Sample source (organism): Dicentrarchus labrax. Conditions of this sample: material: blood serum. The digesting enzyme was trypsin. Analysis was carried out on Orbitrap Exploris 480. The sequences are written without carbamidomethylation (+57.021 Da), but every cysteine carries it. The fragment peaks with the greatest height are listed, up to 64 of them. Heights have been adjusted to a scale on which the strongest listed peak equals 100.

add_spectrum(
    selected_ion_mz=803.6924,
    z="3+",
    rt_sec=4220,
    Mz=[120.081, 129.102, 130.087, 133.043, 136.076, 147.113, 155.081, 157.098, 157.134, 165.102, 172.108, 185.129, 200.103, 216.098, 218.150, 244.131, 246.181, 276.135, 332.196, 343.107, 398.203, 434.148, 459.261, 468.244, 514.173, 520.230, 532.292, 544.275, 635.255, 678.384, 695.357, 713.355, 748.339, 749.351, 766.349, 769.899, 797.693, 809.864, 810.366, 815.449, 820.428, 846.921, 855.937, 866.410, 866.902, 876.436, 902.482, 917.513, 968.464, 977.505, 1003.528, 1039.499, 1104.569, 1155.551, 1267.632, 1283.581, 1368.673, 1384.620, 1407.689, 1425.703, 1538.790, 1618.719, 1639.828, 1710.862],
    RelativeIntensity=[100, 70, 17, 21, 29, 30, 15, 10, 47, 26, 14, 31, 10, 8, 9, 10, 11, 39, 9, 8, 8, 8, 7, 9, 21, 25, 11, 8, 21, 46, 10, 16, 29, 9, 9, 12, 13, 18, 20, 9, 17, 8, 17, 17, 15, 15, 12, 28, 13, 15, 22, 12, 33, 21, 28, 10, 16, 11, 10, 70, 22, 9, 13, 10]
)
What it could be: {"QACNGFLSFTDEYKIDGCRQ": "99%"}
Chemical formula: C102H153N29O35S2; Calculated mass: 2408.0525 Da; Intensity explained: 32%; Bonds covered: 11 of 19; Protein: Complement C4B (Chido/Rodgers blood group) (LOC127366977, A0A8C4ES51); Organism: Dicentrarchus labrax; Measured neutral mass: 2408.055 Da; Order not shown by the fragments: Q1-A2, C3-F6, D11-E12, G17-Q20
Annotation:
120.081	imm(F)
748.339	y6+
136.076	imm(Y)
520.230	y4+
635.255	y5+
514.173	b5-NH3+
133.043	imm(C(cam))
810.366	y13++ M+1
809.864	y13++
866.410	y14++
876.436	y7+
172.108	a2+
797.693	parent-H2O+++
1039.499	y8+
1384.620	y11+
1283.581	y10+
200.103	b2+
766.349	y12++
1618.719	y13+
343.107	b3-NH3+